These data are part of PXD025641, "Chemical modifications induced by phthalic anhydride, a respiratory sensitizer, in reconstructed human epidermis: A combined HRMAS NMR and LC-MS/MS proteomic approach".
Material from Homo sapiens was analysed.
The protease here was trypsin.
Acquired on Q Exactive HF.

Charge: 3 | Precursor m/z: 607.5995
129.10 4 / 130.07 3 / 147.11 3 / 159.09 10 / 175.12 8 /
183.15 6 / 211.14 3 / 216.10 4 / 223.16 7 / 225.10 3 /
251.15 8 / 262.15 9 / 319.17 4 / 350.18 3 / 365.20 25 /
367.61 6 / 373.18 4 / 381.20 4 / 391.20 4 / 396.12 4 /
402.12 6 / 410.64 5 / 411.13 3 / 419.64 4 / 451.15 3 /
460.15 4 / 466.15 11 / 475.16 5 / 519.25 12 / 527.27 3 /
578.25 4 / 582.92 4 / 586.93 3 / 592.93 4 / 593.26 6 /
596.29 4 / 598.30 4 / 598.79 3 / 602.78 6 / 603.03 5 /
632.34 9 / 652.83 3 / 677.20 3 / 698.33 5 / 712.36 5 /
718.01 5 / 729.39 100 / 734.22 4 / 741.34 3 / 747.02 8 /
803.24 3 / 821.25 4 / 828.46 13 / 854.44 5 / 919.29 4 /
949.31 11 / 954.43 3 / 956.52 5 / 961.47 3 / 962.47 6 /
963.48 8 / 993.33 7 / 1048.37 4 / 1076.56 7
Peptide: SRHENTSQVPLQESR + an iron(III) ion in place of three protons (+52.911 Da) (site open)
Estimated probability: 90%
Marked peaks:
mz,ion
175.12,y1
262.15,y2
391.20,y3
519.25,y4
632.34,y5
729.39,y6
365.20,y6^2
828.46,y7
956.52,y8
381.20,b3
677.20,b5
993.33,b8
373.18,y3-H2O
712.36,y6-NH3
183.15,int PL-CO
211.14,int PL
216.10,int NT